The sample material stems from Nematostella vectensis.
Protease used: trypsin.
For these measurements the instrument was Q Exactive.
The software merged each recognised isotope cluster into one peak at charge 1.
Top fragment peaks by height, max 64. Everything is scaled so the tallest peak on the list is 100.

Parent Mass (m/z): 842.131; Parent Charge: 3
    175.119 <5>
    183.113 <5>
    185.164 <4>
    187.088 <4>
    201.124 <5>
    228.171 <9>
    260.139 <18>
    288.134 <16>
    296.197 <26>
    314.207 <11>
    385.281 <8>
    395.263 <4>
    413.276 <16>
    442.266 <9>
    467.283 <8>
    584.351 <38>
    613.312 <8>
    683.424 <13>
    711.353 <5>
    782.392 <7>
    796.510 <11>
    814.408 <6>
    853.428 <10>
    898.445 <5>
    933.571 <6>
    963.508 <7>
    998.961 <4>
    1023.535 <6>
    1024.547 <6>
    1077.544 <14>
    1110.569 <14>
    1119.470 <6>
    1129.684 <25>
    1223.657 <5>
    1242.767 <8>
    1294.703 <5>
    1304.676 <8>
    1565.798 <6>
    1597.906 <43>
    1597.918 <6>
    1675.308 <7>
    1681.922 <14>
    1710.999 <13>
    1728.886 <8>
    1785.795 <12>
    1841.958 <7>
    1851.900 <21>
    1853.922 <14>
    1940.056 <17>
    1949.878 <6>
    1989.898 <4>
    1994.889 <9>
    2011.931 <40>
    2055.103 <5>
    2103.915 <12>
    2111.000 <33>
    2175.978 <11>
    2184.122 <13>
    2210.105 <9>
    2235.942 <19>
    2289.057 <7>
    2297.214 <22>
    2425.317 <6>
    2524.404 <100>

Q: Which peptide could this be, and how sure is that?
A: VKLEDNDIPEELPVHLVPPSKR (99%)

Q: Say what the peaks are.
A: 175.119 y1; 228.171 b2; 467.283 y8++; 584.351 y5; 683.424 y6; 796.510 y7; 814.408 b7; 933.571 y8; 1024.547 b9; 1129.684 y10; 1242.767 y11; 1597.906 y14; 1710.999 y15; 1728.886 b15; 1841.958 b16; 1940.056 y17; 2055.103 y18; 2184.122 y19; 2297.214 y20; 2425.317 y21

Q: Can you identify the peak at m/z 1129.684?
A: The peak at m/z 1129.684 belongs to y10, i.e. the last 10 residues (PVHLVPPSKR), charge 1+.

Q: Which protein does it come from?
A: Uncharacterized protein (NEMVEDRAFT_v1g158412, A7RGP8), residues 513 to 534.